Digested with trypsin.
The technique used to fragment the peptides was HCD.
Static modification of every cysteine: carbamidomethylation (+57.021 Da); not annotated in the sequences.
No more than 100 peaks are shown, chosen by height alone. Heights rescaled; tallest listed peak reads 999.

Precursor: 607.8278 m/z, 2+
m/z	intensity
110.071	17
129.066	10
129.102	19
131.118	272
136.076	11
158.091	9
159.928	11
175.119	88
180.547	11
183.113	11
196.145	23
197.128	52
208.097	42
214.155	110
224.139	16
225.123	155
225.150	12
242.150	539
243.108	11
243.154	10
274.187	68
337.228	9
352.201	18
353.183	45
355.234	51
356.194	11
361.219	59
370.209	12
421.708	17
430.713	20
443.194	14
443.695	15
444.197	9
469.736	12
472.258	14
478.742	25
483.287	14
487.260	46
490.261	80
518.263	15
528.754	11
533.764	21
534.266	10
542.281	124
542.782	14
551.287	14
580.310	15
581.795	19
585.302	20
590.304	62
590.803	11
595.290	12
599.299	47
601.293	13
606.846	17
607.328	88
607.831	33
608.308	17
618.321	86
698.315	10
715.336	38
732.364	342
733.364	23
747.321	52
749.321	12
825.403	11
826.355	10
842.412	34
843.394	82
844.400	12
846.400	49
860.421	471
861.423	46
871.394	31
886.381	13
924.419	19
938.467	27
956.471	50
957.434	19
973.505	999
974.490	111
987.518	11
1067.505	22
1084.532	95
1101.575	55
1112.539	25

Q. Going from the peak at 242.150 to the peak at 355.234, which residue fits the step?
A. The separation is 113.084, consistent with leucine or isoleucine (L/I) at residue mass 113.084.

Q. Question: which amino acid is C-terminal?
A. Arginine, symbol R.

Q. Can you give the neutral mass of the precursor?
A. 1213.641 Da, found by subtracting 1.00728 from the m/z and multiplying the difference by 2.

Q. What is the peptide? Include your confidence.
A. LQLQNQESVR 0.99

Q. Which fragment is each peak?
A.
m/z 973.505: y8+
m/z 242.150: b2+
m/z 860.421: y7+
m/z 732.364: y6+
m/z 225.123: b2-NH3+
m/z 542.281: y9-H2O++
m/z 214.155: a2+
m/z 1084.532: y9-NH3+
m/z 175.119: y1+
m/z 618.321: y5+
m/z 843.394: y7-NH3+
m/z 490.261: y4+
m/z 274.187: y2+
m/z 361.219: y3+
m/z 1101.575: y9+
m/z 355.234: b3+
m/z 956.471: y8-NH3+
m/z 861.423: y7+ isotope
m/z 487.260: y8++
m/z 715.336: y6-NH3+
m/z 842.412: y7-H2O+
m/z 607.831: precursor++
m/z 478.742: y8-NH3++
m/z 733.364: y6+ isotope
m/z 430.713: y7++
m/z 421.708: y7-H2O++
m/z 224.139: b2-H2O+
m/z 580.310: b5-NH3+
m/z 483.287: b4+
m/z 542.782: y9-H2O++ isotope
m/z 551.287: y9++
m/z 601.293: y5-NH3+
m/z 370.209: int(QLQ)
m/z 844.400: y7-NH3+ isotope
m/z 356.194: int(LQN)
m/z 243.108: int(QN)
m/z 243.154: b2+ isotope
m/z 158.091: y1-NH3+
m/z 337.228: b3-H2O+

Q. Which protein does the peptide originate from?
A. SRC kinase signaling inhibitor 1 (SRCIN1, Q9C0H9, Homo sapiens), residues 674 to 683; it is shared, with other genes numbering 1.

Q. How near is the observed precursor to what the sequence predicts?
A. Taking 607.8280 as the calculated m/z, the error equals -0.4 ppm.

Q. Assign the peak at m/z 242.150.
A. The identity of the m/z 242.150 peak is b2+: the first 2 residues (LQ), charge 1+.